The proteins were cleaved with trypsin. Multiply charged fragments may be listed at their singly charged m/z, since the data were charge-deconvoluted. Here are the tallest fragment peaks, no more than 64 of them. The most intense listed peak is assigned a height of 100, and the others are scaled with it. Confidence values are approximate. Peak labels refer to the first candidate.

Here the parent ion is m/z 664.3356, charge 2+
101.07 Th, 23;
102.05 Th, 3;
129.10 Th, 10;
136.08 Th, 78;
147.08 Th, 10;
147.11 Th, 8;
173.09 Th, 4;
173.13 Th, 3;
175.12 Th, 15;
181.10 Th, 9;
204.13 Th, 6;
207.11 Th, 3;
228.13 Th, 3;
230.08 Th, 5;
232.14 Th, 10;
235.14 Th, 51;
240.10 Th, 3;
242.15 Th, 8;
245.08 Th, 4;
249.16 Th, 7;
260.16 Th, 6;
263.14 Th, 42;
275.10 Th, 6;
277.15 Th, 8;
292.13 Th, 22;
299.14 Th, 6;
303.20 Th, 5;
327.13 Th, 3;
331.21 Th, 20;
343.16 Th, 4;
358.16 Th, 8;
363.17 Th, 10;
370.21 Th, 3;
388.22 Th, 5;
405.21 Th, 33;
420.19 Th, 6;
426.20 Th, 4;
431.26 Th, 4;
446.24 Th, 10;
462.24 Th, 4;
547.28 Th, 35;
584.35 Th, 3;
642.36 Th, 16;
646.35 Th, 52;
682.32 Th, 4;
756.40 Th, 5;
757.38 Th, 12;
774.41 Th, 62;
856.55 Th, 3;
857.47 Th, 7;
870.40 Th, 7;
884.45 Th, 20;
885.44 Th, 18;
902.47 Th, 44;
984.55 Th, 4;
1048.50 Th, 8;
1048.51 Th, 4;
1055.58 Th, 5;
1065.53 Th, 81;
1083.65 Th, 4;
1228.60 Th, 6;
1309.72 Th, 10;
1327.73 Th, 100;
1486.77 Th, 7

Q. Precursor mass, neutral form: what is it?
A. Result 1326.657 Da; calc: (m/z − 1.00728) × 2.

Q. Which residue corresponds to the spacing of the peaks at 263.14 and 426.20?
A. Gap 163.06: tyrosine (Y), residue mass 163.06.

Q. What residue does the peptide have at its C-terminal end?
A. Arginine (R)

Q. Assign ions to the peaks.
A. 1065.53 [y9] | 136.08 [imm. Y] | 774.41 [y7] | 646.35 [y6] | 235.14 [a2] | 902.47 [y8] | 263.14 [b2] | 547.28 [y5] | 101.07 [imm. Q] | 292.13 [YQ internal] | 331.21 [y3] | 884.45 [y8-H2O] | 885.44 [y8-NH3] | 175.12 [y1] | 757.38 [y7-NH3] | 232.14 [y2] | 446.24 [y4] | 1048.50 [y9-NH3] | 299.14 [YY-CO internal] | 420.19 [YQQ internal] | 1228.60 [y10] | 756.40 [y7-H2O] | 426.20 [b3] | 682.32 [b5] | 228.13 [QV internal] | 327.13 [YY internal]

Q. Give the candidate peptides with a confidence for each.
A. VYYQQVTDVGR
Certainty: confident
Could also be: none close

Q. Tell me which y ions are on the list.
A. y1, y2, y3, y4, y5, y6, y7, y8, y9 and y10.

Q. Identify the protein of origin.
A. DNA helicase (LOC104211243, A0A1U7V8I9, Nicotiana sylvestris), residues 679 to 689; the same sequence is also encoded elsewhere (other genes: 2).

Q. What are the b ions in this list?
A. b2, b3 and b5.